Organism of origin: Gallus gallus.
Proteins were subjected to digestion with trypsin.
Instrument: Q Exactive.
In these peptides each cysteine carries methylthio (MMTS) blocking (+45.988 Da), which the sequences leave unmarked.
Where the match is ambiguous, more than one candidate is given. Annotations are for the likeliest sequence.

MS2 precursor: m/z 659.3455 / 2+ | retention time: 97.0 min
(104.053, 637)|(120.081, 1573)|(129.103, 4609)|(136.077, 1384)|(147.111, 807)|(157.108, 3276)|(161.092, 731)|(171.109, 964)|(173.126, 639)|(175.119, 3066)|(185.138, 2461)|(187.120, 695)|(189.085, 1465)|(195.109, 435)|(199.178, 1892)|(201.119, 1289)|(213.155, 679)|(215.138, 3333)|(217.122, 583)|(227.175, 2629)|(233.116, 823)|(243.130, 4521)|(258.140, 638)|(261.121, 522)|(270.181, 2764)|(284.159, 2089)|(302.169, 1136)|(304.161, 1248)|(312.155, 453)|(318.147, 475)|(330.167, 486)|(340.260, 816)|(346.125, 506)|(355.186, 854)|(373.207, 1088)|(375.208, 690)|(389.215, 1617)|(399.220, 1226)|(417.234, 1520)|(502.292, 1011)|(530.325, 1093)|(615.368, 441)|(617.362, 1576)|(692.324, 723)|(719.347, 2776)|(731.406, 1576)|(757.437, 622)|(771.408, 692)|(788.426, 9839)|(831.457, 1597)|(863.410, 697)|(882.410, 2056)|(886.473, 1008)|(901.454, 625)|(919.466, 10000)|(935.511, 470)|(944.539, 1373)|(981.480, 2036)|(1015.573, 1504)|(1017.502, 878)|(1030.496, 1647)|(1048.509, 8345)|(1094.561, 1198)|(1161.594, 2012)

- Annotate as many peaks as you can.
  104.05 imm(M); 129.10 a2; 157.11 y1-H2O; 175.12 y1; 227.18 internal LI; 270.18 b3; 304.16 y2; 399.22 b4; 530.33 y4; 617.36 y5; 731.41 y6; 788.43 y7; 919.47 y8; 1030.50 y9-H2O; 1048.51 y9; 1161.59 y10

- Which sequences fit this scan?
  - GVIEMGNSLIER	0.99
Probably co-isolated: TSIAIDTIINQK/2 at m/z 658.87, with 302.17 b3; 373.21 b4; 389.22 y3; 831.46 y7; 944.54 y8; 1015.57 y9